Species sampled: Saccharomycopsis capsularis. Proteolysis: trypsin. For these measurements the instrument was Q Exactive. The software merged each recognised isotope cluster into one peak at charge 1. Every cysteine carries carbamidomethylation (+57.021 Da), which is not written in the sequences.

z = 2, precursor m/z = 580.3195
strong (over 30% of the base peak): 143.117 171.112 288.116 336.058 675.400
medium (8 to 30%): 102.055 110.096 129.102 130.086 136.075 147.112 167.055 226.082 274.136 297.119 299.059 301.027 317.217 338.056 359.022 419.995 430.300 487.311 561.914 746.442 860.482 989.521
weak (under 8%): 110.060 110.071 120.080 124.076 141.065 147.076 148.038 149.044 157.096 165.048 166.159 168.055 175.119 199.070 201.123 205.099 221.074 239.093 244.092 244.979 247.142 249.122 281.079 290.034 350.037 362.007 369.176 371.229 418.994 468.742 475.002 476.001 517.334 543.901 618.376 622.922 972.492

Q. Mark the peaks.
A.
143.117,a2
171.112,b2
675.400,y7
860.482,y9
317.217,y3
147.112,y1
989.521,y10
746.442,y8
226.082,int(EN-H2O)
430.300,y4
129.102,y1-H2O
102.055,imm E
130.086,y1-NH3
618.376,y6
517.334,y5
972.492,y10-NH3
201.123,int(SI)
244.092,int(EN)
371.229,int(SIGI)

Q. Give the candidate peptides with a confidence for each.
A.
1) AVENAGTSIGIK (99%)

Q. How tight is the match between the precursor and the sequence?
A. Error in ppm: 0.0 (calculated m/z 580.3195).

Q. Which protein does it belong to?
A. Proteasome core particle subunit alpha 7 (DASC09_046260, A0AAV5QRD8, Saccharomycopsis crataegensis), residues 30 to 41.